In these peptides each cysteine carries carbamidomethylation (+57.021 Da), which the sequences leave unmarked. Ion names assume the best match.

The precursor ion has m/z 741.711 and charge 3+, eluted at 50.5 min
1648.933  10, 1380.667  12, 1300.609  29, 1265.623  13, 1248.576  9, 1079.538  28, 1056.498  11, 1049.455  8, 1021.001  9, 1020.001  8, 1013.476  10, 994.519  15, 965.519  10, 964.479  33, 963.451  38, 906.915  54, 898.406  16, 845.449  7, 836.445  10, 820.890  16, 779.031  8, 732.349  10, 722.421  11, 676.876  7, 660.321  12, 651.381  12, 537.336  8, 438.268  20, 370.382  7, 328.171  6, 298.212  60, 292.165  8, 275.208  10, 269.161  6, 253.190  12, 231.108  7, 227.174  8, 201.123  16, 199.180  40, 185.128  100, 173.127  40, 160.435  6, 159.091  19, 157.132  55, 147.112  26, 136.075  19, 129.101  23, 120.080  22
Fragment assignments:
120.080	Imm-F
129.101	y1-H2O+
136.075	Imm-Y
147.112	y1+
157.132	a2+
159.091	Imm-W
185.128	b2+
199.180	int LI-CO
227.174	int LI
275.208	y2+
292.165	int YK
298.212	b3+
438.268	y3+
537.336	y4+
651.381	y5+
722.421	y6+
820.890	y13++
898.406	y15-NH3++
906.915	y15++
963.451	y16++
1020.001	y17++
1079.538	y9+
1248.576	y10-NH3+
1265.623	y10+
Potential peptides:
- LALIGDFNNWDQNANVYKK (0.99)
Mods: none; Formula: C101H151N27O30; Theoretical neutral mass: 2222.1120 Da; Protein match: 1,4-alpha-glucan branching enzyme (CELE_T04A8.7, Q22137); Protein's organism: Caenorhabditis elegans; Order not shown by the fragments: L1-A2, G5-D6, F7-N9, D11-N13

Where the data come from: Organism(s): Caenorhabditis elegans. Sample conditions: material: embryos; treatment: heat stress (26 °C); extract: GFP-Trap immunoprecipitation. The enzyme used for digestion was trypsin. The measurements used Orbitrap Exploris 480 as the mass spectrometer and HCD for fragmentation.